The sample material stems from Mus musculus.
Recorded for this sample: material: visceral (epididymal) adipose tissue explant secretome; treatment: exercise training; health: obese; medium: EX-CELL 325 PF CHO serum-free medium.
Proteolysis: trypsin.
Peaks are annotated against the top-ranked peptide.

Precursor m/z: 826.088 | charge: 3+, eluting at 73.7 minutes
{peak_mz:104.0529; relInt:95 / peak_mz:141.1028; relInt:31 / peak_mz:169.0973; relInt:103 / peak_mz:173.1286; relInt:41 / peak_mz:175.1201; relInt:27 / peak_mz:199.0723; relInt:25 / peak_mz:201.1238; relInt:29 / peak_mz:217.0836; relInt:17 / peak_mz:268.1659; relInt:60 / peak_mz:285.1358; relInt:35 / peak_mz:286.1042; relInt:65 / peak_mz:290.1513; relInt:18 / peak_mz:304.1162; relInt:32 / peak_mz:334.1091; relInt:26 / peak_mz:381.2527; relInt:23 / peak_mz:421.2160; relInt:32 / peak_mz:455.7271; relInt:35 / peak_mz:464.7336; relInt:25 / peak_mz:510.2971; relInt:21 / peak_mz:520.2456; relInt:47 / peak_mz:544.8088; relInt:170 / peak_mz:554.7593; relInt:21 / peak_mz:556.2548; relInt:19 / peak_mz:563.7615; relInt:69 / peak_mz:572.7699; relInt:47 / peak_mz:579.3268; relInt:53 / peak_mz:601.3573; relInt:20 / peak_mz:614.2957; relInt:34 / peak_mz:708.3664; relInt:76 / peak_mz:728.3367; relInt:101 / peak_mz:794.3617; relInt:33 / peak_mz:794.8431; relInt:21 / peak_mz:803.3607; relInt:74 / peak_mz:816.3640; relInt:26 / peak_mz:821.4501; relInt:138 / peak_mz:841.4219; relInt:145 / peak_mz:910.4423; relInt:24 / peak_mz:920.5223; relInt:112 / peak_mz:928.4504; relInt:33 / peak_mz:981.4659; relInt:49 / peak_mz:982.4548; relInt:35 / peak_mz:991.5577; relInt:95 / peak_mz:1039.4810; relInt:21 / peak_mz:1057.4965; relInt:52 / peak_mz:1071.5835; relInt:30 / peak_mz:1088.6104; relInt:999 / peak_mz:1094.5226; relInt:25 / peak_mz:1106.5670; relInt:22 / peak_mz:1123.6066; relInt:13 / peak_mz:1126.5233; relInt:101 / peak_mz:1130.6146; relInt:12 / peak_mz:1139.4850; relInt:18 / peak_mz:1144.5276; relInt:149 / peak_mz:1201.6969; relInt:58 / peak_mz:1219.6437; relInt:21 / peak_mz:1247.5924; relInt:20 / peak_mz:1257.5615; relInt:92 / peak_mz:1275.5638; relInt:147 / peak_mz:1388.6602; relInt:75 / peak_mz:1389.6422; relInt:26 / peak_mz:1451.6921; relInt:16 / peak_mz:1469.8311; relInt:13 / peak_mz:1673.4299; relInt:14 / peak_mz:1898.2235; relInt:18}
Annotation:
y1: 175.1201
y4: 579.3268
y5: 708.3664
y6: 821.4501
y7: 920.5223
y8: 991.5577
y9: 1088.6104
y9(2+): 544.8088
y10: 1201.6969
y10(2+): 601.3573
b2: 285.1358
b5: 614.2957
b6: 728.3367
b7: 841.4219
b7(2+): 421.2160
b8: 928.4504
b8(2+): 464.7336
b9: 1057.4965
b10: 1144.5276
b10(2+): 572.7699
b11: 1275.5638
b12: 1388.6602
y9-NH3: 1071.5835
b8-H2O: 910.4423
b8-H2O(2+): 455.7271
b9-H2O: 1039.4810
b9-H2O(2+): 520.2456
b10-H2O: 1126.5233
b10-H2O(2+): 563.7615
b11-H2O: 1257.5615
internal-PA-CO: 141.1028
internal-PA: 169.0973
internal-IS-CO: 173.1286
internal-SE-H2O: 199.0723
internal-IS: 201.1238
internal-SE: 217.0836
internal-PAV: 268.1659
internal-SES-H2O: 286.1042
internal-SES: 304.1162
internal-IPAV: 381.2527
internal-PAVIE: 510.2971
imm(M): 104.0529
Possible peptides:
1. FHSELNISESMIPAVIEQYLR, probability 99%
Formula: C111H174N28O34S
Calculated mass: 2475.2468 Da
Explained intensity: 87%
Bonds covered: 15 of 20
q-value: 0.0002
Protein match: Carboxylesterase 1C (Ces1c, P23953)
Residues: 372-392